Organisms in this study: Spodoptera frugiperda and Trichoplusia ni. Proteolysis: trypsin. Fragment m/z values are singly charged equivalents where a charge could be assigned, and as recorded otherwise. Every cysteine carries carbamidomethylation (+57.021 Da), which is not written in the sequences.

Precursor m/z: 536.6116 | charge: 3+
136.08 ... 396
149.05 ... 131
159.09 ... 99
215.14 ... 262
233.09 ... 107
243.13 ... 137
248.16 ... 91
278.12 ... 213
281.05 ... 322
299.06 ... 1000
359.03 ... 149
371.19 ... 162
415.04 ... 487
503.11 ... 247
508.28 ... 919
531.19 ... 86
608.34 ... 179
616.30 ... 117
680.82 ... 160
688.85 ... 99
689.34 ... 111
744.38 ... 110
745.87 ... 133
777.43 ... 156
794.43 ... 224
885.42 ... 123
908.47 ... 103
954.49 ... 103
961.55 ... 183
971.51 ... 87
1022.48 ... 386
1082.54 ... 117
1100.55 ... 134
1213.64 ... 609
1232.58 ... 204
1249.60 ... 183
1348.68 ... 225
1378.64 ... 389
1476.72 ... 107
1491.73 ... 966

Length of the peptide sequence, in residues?
Residues: 14.

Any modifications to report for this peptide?
No modification to report.

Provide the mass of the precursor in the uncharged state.
Result 1606.813 Da; calc: (m/z − 1.00728) × 3.

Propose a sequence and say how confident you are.
LEQVHGLIAHDYNV
Reliability: 0.99

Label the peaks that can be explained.
b2 +LE 243.13, b3 +Q 371.19, b7 777.43, b9 +IA 961.55, b11 +HD 1213.64, b12^2+ +Y 688.85, b13^2+ +N 745.87, y13-18 1476.72, a2 215.14, immonium Y 136.08

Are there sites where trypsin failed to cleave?
Count: 0.